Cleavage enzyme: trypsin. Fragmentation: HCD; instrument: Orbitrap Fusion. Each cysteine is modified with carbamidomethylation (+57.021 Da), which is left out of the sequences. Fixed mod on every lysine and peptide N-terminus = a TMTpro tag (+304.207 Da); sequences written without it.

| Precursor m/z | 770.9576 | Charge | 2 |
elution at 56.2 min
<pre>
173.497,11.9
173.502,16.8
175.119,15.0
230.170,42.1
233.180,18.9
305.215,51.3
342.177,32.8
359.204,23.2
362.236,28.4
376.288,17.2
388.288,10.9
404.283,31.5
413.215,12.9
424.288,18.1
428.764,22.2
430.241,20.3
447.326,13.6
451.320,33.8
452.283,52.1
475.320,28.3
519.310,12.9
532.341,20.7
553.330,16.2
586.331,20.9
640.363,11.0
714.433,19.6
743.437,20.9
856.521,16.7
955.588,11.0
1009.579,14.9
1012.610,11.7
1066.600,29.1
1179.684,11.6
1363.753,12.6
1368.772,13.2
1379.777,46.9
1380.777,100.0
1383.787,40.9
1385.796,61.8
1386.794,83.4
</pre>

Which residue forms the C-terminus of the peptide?
Arginine (R)

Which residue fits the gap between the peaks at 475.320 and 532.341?
With a residue mass of 57.021, glycine (G) matches the gap of 57.021.

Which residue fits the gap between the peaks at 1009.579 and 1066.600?
The observed gap, 57.021, agrees with the residue mass of glycine (G), 57.021.

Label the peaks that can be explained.
175.119 → y1 +R
359.204 → y3 +PS
430.241 → y4 +A
586.331 → y6 +GV
1009.579 → y10
1066.600 → y11 +G
1179.684 → y12 +L
362.236 → b1 +G
475.320 → b2 +L
532.341 → b3 +G
743.437 → b5 +PN
856.521 → b6 +L
955.588 → b7 +V
1012.610 → b8 +G
342.177 → y3-NH3
413.215 → y4-NH3
447.326 → a2
305.215 → tag ion

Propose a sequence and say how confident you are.
GLGPNLVGVAPSR 99%

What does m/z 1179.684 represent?
Ion: y12. m/z: 1179.684. Corresponds to the last 12 residues (LGPNLVGVAPSR), charge 1+.